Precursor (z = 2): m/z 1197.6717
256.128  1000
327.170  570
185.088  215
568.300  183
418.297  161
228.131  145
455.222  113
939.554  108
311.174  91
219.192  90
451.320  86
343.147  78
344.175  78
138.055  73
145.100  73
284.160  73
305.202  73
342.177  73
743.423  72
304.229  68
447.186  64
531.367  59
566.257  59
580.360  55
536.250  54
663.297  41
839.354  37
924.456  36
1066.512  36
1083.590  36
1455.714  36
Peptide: (+42.01)-AAAAQLSLTQLSSGNPVYEK(+304.21) [0.90]
Formula: C98[13C]7H172N27[15N]O35 | Mass error: +22.7 ppm | Matched intensity: 67% | Organism: Rattus norvegicus | Neutral mass: 2393.329 Da | Order not shown by the fragments: A1-A2, S7-N15, P16-V17
Matched peaks: 256.128 = b_3, 327.170 = b_4, 185.088 = b_2, 568.300 = b_6, 228.131 = a_3, 455.222 = b_5, 939.554 = y_5, 451.320 = y_1, 342.177 = internal AAAQ, 743.423 = y_3, 580.360 = y_2

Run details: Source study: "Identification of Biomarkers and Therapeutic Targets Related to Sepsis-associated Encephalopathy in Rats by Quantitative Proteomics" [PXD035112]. The sample under study is from Rattus norvegicus. Conditions of this sample: strain: Sprague-Dawley; material: whole brain tissue; time: 24 h after surgery; mixed groups: cecal ligation and puncture sepsis and sham surgery. For digestion, trypsin was used. Instrument = TripleTOF 5600.